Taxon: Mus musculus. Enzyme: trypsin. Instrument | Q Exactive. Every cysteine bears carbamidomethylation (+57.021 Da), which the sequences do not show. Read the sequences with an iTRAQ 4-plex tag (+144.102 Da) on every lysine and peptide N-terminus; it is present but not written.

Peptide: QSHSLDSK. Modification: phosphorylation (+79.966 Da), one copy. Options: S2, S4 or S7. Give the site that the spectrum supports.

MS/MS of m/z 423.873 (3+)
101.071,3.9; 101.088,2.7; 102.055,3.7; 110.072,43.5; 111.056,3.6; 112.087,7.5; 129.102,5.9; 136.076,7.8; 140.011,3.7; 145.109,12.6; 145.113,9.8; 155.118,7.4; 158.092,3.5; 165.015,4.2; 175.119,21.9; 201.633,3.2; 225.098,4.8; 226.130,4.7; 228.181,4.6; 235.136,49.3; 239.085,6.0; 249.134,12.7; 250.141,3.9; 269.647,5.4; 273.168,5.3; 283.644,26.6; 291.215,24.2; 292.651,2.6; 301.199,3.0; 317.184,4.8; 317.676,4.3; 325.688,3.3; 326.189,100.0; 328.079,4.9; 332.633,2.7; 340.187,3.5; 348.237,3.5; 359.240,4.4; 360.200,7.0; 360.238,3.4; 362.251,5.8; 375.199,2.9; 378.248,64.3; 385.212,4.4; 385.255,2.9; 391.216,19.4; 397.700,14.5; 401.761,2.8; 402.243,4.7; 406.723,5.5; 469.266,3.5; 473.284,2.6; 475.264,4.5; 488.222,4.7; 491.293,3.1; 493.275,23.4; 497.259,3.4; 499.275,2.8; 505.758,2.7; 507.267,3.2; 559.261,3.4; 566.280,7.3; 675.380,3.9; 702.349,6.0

Modification site S4, peptide QSHS(ph)LDSK. Ion(s) b3(2+) at 249.134, b2 at 360.200 and b3 at 497.259: match for S4, no match for S2. Placement on S4 fits b4(2+) at 332.633, y2 at 378.248 and y3 at 493.275; placement on S7 does not.

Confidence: very high, 99%
Interpreted peaks: 291.215 is y1 +K, 378.248 is y2 +S, 493.275 is y3 +D, 273.168 is b1 +Q, 360.200 is b2 +S, 497.259 is b3 +H, 249.134 is b3(2+), 332.633 is b4(2+) +S(ph), 360.238 is y2-H2O, 475.264 is y3-H2O, 675.380 is y5-H3PO4, 406.723 is y6-H3PO4(2+), 566.280 is b4-H3PO4, 283.644 is b4-H3PO4(2+), 340.187 is b5-H3PO4(2+), 397.700 is b6-H3PO4(2+), 469.266 is a3, 391.216 is parent-H3PO4(3+), 225.098 is internal SH, 101.071 is immonium Q, 110.072 is immonium H, 145.109 is whole tag